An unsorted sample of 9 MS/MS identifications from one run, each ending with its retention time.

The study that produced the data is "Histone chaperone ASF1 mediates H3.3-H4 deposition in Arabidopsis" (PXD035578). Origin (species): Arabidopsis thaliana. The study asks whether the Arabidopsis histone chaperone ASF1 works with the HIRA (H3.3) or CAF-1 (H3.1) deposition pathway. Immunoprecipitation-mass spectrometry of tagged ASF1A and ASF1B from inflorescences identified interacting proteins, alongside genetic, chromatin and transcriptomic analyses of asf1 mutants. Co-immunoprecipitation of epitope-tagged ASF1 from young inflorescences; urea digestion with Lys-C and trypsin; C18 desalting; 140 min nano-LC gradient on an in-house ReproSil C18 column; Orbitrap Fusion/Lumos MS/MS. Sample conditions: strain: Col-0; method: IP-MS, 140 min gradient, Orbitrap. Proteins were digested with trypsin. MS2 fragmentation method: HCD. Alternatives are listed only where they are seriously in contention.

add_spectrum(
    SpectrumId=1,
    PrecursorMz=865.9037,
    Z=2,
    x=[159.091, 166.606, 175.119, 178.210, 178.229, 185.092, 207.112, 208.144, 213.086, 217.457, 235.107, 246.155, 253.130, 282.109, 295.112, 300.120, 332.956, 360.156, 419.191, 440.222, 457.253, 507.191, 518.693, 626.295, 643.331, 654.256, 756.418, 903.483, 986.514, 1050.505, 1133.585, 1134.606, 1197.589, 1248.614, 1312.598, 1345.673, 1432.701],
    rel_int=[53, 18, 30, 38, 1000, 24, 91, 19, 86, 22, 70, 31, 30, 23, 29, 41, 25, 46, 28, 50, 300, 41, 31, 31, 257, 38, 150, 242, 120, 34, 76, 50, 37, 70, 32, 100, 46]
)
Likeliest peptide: AYSPDFM[+15.9949]FIWPNAR
Probability: 99%
Lower-ranked matches: none
Assigned peaks: imm(W) at 159.091; y1 at 175.119; internal SP at 185.092; a2 at 207.112; internal PD at 213.086; b2 at 235.107; y2 at 246.155; internal SPD-H2O at 282.109; internal FM[+15.9949] at 295.112; internal SPD at 300.120; internal PDF at 360.156; b4 at 419.191; y4-NH3 at 440.222; y4 at 457.253; internal PDFM[+15.9949] at 507.191; y5-NH3 at 626.295; y5 at 643.331; internal PDFM[+15.9949]F at 654.256; y6 at 756.418; y7 at 903.483; y8-CH4SO at 986.514; y8 at 1050.505; y9-CH4SO at 1133.585; y9 at 1197.589; y10-CH4SO at 1248.614; y10 at 1312.598; y11-CH4SO at 1345.673; y12-CH4SO at 1432.701
Recorded at 116.3 min

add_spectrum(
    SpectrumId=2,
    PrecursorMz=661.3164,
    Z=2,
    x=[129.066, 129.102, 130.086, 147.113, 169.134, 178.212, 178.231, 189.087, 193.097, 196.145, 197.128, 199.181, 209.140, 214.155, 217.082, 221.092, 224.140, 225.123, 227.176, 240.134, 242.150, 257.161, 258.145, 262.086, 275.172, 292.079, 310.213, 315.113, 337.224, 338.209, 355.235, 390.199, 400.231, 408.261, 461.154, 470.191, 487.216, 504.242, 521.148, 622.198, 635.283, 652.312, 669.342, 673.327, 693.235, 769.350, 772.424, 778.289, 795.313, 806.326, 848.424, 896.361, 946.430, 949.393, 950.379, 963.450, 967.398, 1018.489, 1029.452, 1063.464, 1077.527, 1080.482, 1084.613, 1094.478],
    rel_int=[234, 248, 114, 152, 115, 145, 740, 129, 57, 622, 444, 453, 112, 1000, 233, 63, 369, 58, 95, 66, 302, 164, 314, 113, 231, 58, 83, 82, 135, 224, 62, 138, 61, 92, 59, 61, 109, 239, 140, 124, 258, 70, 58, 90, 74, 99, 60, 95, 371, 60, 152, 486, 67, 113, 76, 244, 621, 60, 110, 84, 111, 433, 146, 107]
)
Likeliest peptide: QIIATC[+57.0215]MNDQK
Probability: 99%
Lower-ranked matches: none
Assigned peaks: y1-H2O at 129.102; y1-NH3 at 130.086; y1 at 147.113; internal II-CO at 199.181; a2 at 214.155; b2-H2O at 224.140; b2-NH3 at 225.123; internal II at 227.176; b2 at 242.150; y2-H2O at 257.161; y2-NH3 at 258.145; internal TC[+57.0215] at 262.086; y2 at 275.172; internal C[+57.0215]M at 292.079; b3-H2O at 337.224; b3-NH3 at 338.209; b3 at 355.235; y3 at 390.199; b4-H2O at 408.261; y4-NH3 at 487.216; y4 at 504.242; internal C[+57.0215]MND at 521.148; y5 at 635.283; prec-H2O++ at 652.312; b6-H2O at 669.342; y6-NH3 at 778.289; y6 at 795.313; y7 at 896.361; y8-H2O at 949.393; y8-NH3 at 950.379; y8 at 967.398; b9-H2O at 1029.452; y9-NH3 at 1063.464; y9 at 1080.482
Recorded at 33.5 min

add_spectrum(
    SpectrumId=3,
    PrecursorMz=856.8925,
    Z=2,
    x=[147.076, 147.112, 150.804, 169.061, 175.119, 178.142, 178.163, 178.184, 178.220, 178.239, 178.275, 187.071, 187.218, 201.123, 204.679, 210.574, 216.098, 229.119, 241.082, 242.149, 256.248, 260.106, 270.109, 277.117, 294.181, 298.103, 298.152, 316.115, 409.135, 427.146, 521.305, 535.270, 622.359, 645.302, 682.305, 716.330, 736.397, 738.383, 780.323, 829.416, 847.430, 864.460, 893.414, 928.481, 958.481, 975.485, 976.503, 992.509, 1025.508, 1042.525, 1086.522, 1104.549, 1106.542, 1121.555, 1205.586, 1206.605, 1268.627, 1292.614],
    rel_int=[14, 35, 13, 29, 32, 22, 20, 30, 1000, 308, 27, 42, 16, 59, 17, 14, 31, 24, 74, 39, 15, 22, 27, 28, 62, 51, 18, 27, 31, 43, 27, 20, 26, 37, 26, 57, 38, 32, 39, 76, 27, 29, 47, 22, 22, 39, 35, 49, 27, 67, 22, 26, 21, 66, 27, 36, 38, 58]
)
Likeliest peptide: EGEEFEQQNTNLFK
Probability: 99%
Lower-ranked matches: none
Assigned peaks: y1 at 147.112; b2-H2O at 169.061; b2 at 187.071; y2 at 294.181; b3-H2O at 298.103; b3 at 316.115; b4-H2O at 427.146; y4 at 521.305; y5 at 622.359; y6 at 736.397; y7-NH3 at 847.430; y7 at 864.460; y8-NH3 at 975.485; y8 at 992.509; y9-NH3 at 1104.549; y9 at 1121.555; y10 at 1268.627
Recorded at 69.0 min

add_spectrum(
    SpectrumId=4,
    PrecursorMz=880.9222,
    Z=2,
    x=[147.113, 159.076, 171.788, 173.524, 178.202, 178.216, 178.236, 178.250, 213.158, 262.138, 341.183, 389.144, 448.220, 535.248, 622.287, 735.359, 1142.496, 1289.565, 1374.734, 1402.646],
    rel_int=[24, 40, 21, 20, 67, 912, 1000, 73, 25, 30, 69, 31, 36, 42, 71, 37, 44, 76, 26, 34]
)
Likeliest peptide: SAISLFDEYLSSWDK
Probability: 99%
Lower-ranked matches: none
Assigned peaks: y1 at 147.113; b2 at 159.076; y2 at 262.138; b4-H2O at 341.183; y3 at 448.220; y4 at 535.248; y5 at 622.287; y6 at 735.359; y9 at 1142.496; y10 at 1289.565; y11 at 1402.646
Recorded at 139.4 min

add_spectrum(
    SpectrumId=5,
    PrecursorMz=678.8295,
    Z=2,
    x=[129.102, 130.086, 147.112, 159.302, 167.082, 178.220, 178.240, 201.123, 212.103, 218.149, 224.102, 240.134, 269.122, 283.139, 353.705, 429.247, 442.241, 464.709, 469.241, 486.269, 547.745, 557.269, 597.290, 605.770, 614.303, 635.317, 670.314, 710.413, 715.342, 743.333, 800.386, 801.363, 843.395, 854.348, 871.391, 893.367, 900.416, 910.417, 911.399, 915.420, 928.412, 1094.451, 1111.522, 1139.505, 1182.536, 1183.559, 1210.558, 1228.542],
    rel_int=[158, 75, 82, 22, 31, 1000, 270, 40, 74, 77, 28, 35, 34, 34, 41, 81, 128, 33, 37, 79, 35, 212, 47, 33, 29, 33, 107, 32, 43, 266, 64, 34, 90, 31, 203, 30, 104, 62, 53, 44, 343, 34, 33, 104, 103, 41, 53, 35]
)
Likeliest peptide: RGIDDGEQGPNAK
Probability: 99%
Lower-ranked matches: none
Assigned peaks: y1-H2O at 129.102; y1-NH3 at 130.086; y1 at 147.112; y2-NH3 at 201.123; internal PN at 212.103; y2 at 218.149; internal QGP at 283.139; y4 at 429.247; b4 at 442.241; b9++ at 464.709; y5-NH3 at 469.241; y5 at 486.269; b5 at 557.269; y6-NH3 at 597.290; b12++ at 605.770; prec-NH3++ at 670.314; a7 at 715.342; b7 at 743.333; y8 at 800.386; a8 at 843.395; b8 at 871.391; a9 at 900.416; b9-NH3 at 911.399; y9 at 915.420; b9 at 928.412; b11 at 1139.505; y12-H2O at 1182.536; b12 at 1210.558
Recorded at 10.9 min

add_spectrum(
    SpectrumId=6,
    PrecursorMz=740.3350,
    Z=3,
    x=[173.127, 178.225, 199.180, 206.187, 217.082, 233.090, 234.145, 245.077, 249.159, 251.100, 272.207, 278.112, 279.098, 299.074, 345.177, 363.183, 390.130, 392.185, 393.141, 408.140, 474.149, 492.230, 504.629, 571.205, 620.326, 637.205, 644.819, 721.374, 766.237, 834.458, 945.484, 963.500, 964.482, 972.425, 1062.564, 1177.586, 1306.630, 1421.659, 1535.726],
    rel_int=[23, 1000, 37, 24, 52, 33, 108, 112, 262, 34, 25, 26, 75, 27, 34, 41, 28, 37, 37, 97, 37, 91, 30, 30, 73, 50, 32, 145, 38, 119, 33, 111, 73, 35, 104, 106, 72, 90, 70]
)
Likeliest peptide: IYDEYNDEDVELTKEESK
Probability: 99%
Lower-ranked matches: none
Assigned peaks: internal ES at 217.082; y2 at 234.145; internal DE at 245.077; a2 at 249.159; internal YN at 278.112; internal YD at 279.098; y3-H2O at 345.177; y3 at 363.183; internal YDE-H2O at 390.130; b3 at 392.185; internal YND at 393.141; internal YDE at 408.140; internal NDED at 474.149; y4 at 492.230; internal YDEY at 571.205; y5 at 620.326; y11-H2O++ at 644.819; y6 at 721.374; y7 at 834.458; y8-H2O at 945.484; y8 at 963.500; y9 at 1062.564; y10 at 1177.586; y11 at 1306.630; y12 at 1421.659; y13 at 1535.726
Recorded at 57.1 min

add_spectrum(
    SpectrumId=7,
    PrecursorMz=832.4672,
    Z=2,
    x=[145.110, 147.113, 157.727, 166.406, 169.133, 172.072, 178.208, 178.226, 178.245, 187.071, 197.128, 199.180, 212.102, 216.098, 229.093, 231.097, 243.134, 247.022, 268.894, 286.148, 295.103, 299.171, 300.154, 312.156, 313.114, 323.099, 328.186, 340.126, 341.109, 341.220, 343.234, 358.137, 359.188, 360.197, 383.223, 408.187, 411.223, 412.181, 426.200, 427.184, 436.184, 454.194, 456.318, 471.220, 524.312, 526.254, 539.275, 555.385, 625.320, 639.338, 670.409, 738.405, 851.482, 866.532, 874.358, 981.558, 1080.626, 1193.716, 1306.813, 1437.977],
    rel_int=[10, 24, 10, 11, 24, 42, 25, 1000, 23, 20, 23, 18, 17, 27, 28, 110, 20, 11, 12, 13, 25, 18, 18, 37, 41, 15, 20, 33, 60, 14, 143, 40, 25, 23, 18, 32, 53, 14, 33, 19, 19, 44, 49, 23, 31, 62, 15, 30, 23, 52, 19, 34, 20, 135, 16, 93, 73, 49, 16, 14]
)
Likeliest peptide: GNGEILVDPVDVLPVK
Probability: 99%
Lower-ranked matches: none
Assigned peaks: y1 at 147.113; b2 at 172.072; b3 at 229.093; internal GEI at 300.154; internal VDP at 312.156; internal LVD at 328.186; b4-H2O at 340.126; b4-NH3 at 341.109; y3 at 343.234; b4 at 358.137; internal VDPV at 411.223; internal DPVD at 427.184; b5-NH3 at 454.194; y4 at 456.318; b5 at 471.220; internal PVDVL at 524.312; y5 at 555.385; y6 at 670.409; y8 at 866.532; y9 at 981.558; y10 at 1080.626; y11 at 1193.716; y12 at 1306.813
Recorded at 115.8 min

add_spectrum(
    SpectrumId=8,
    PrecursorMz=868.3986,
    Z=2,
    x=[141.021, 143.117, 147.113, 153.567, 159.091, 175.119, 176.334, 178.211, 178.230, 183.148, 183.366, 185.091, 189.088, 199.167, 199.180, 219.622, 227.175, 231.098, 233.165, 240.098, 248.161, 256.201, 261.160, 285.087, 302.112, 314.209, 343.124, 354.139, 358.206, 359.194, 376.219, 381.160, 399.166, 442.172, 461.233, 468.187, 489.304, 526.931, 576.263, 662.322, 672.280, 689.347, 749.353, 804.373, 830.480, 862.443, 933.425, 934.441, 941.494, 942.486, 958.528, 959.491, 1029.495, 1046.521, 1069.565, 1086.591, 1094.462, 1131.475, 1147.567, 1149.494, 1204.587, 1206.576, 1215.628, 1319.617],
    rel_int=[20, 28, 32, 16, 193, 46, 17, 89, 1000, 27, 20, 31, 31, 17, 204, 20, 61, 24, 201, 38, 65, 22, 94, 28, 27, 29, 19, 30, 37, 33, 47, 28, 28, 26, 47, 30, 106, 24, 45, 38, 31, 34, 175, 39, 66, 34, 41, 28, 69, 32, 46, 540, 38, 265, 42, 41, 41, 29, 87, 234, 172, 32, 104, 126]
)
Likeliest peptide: ETWDGTSPISSSNAGAR
Probability: 99%
Lower-ranked matches: none
Assigned peaks: imm(W) at 159.091; y1 at 175.119; b2 at 231.098; b3-H2O at 399.166; y7 at 662.322; y8 at 749.353; y9 at 862.443; y10 at 959.491; y11-NH3 at 1029.495; y11 at 1046.521; y12 at 1147.567; y13 at 1204.587; y14 at 1319.617
Recorded at 51.3 min

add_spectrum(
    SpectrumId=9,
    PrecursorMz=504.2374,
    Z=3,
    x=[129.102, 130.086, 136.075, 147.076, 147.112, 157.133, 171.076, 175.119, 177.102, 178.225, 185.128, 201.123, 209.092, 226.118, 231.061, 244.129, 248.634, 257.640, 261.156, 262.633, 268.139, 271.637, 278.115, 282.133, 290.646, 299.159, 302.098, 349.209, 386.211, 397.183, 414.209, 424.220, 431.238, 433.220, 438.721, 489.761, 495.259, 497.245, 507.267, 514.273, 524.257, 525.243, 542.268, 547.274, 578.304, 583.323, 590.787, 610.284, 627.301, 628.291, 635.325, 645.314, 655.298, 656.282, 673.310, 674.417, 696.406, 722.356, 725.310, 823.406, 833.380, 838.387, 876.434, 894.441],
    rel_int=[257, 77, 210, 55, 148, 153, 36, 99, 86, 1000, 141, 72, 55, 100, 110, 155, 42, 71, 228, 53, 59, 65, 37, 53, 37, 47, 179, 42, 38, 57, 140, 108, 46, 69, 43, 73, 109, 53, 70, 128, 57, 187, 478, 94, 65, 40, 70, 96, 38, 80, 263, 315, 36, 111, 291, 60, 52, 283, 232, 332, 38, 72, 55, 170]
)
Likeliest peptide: QREQMLDDAYNK
Probability: 99%
Lower-ranked matches: none
Assigned peaks: y1-H2O at 129.102; y1-NH3 at 130.086; imm(Y) at 136.075; y1 at 147.112; y2-NH3 at 244.129; y2 at 261.156; b4-H2O++ at 262.633; b2-NH3 at 268.139; b4++ at 271.637; internal DDA at 302.098; a3 at 386.211; b3-NH3 at 397.183; b3 at 414.209; y3 at 424.220; y4 at 495.259; a4 at 514.273; b4-H2O at 524.257; b4-NH3 at 525.243; b4 at 542.268; y5 at 610.284; a5 at 645.314; b5-H2O at 655.298; b5-NH3 at 656.282; b5 at 673.310; y6 at 725.310; y7 at 838.387
Recorded at 28.4 min